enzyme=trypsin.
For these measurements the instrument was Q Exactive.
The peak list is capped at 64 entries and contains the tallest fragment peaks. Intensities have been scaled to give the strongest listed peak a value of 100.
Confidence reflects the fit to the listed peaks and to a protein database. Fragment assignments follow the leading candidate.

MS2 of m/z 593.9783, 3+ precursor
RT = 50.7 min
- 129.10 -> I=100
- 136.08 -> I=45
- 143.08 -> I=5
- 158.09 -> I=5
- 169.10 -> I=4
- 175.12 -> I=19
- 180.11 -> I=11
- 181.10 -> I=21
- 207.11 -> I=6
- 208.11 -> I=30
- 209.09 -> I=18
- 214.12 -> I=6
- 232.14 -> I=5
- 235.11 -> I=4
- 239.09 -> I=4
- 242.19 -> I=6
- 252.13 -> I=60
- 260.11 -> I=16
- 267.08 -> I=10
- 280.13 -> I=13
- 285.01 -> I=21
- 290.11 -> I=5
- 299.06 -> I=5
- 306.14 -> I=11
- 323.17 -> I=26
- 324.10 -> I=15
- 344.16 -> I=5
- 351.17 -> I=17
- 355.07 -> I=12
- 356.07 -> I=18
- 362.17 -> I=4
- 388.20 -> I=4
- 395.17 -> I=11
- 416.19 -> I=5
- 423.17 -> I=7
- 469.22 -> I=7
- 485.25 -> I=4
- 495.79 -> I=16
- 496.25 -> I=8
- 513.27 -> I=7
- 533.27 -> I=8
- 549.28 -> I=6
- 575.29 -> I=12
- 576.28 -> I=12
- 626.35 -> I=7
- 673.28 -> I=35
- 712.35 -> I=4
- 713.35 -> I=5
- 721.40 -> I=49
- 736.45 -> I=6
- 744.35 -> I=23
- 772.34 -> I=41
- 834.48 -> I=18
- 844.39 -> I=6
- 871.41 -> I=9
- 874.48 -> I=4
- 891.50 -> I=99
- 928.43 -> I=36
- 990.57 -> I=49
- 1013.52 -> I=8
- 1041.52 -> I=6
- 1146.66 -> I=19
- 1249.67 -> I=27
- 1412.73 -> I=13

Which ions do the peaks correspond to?
891.50: y8
990.57: y9
721.40: y6
136.08: immonium Y
772.34: b8-H2O
928.43: b10-H2O
673.28: b7-H2O
208.11: b2-H2O
1249.67: y12
1146.66: y11
175.12: y1
209.09: b2-NH3
834.48: y7
351.17: b4-NH3
495.79: y9^2+
260.11: int(CGV)
324.10: int(YCG)
280.13: b3-NH3
1412.73: y13
576.28: y5-NH3
575.29: y5-H2O
306.14: int(AAY)
267.08: int(YC)
871.41: b9-H2O
496.25: y4
423.17: int(YCGV)
1041.52: b11-H2O
207.11: int(AY-CO)
242.19: int(LK)
158.09: y1-NH3
232.14: y2
344.16: int(PTY-H2O)
143.08: int(AA)
874.48: y8-NH3
169.10: int(PA)
362.17: int(PTY)
235.11: int(AY)

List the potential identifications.
QPAAYCGVVGLKPTYGR
Reliability: 99%
Could also be: none found

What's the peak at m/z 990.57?
Identity of m/z 990.57: y9 - the last 9 residues (VGLKPTYGR), charge 1+.